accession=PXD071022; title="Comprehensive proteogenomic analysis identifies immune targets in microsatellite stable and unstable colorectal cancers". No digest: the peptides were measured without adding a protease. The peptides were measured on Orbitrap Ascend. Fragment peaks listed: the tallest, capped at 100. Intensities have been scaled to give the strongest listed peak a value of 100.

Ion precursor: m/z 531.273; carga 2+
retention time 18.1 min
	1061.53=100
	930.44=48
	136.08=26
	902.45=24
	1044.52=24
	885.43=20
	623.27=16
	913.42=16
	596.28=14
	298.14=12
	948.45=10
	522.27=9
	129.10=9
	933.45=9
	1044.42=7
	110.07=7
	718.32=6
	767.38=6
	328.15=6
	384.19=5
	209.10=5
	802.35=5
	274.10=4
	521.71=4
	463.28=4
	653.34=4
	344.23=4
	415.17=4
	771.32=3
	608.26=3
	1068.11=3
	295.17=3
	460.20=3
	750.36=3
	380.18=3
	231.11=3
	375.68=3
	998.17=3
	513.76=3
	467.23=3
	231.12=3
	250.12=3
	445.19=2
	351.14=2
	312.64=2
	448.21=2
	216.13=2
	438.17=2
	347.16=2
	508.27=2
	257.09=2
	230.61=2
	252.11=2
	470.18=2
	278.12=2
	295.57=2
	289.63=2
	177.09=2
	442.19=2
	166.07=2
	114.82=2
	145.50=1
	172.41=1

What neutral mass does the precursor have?
It is 1060.531 Da, since (m/z − 1.00728) × 2 gives that value.

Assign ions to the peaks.
295.17 y2 +YL; 718.32 y6; 933.45 y8 +SK; 467.23 y8++; 216.13 b2 +KS; 344.23 b3 +K; 653.34 b6 +HGD; 767.38 b7 +N; 384.19 b7++; 930.44 b8 +Y; 463.28 b4-H2O; 750.36 b7-NH3; 375.68 b7-NH3++; 913.42 b8-NH3; 902.45 a8; 522.27 p-H2O++; 110.07 imm. H; 136.08 imm. Y

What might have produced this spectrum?
KSKHGDNYL
Posterior probability: 0.99
Competing matches: -

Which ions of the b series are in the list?
b2, b3, b6, b7 and b8.

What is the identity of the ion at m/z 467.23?
The signal at m/z 467.23 is annotated y8++: the last 8 residues (SKHGDNYL), charge 2+.

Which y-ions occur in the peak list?
y2, y6 and y8.